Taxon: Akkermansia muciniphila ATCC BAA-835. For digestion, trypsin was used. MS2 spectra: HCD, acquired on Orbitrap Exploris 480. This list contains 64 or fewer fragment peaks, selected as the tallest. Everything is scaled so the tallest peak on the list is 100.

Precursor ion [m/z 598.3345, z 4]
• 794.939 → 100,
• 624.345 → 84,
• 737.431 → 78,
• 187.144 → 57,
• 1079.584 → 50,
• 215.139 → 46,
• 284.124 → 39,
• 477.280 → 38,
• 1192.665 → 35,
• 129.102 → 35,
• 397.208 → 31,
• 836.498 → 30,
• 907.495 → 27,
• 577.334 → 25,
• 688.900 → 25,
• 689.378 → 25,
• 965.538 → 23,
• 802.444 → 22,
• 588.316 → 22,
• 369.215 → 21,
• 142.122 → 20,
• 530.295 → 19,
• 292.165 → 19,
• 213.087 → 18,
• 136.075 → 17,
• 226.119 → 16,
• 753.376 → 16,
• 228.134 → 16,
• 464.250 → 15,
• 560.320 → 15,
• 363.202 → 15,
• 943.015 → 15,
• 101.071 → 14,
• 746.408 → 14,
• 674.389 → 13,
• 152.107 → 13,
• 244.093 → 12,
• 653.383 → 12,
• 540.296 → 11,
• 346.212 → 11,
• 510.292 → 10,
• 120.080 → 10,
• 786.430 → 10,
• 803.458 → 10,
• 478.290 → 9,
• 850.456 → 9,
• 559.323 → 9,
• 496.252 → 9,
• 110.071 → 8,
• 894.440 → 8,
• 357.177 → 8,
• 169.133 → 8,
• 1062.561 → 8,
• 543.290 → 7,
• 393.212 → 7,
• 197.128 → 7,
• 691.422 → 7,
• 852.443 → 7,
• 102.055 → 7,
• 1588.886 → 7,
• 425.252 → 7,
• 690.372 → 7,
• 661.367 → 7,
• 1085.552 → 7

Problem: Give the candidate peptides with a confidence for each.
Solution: LTYKAPQPDAIINEVIFSSRK
Probability: 99%
Other possibilities: none close

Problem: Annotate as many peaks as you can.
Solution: 477.280 is y4; 624.345 is y5; 737.431 is y6; 369.215 is y6++; 836.498 is y7; 965.538 is y8; 1079.584 is y9; 540.296 is y9++; 1192.665 is y10; 653.383 is y11++; 688.900 is y12++; 746.408 is y13++; 1588.886 is y14; 794.939 is y14++; 530.295 is y14+++; 907.495 is y16++; 943.015 is y17++; 215.139 is b2; 577.334 is b5; 674.389 is b6; 802.444 is b7; 1085.552 is b10; 543.290 is b10++; 129.102 is y1-H2O; 1062.561 is y9-NH3; 786.430 is y14-NH3++; 850.456 is y15-NH3++; 197.128 is b2-H2O; 559.323 is b5-H2O; 393.212 is b7-NH3++; 187.144 is a2; 213.087 is int. PD; 226.119 is int. PQ; 228.134 is int. IN; 244.093 is int. NE; 284.124 is int. PDA; 292.165 is int. YK; 357.177 is int. INE; 363.202 is int. YKA; 397.208 is int. PDAI; 425.252 is int. KAPQ; 464.250 is int. TYKA; 510.292 is int. PDAII; 101.071 is immonium Q; 102.055 is immonium E; 120.080 is immonium F; 136.075 is immonium Y

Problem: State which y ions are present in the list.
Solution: y4, y5, y6, y7, y8, y9, y10, y11, y12, y13, y14, y16 and y17.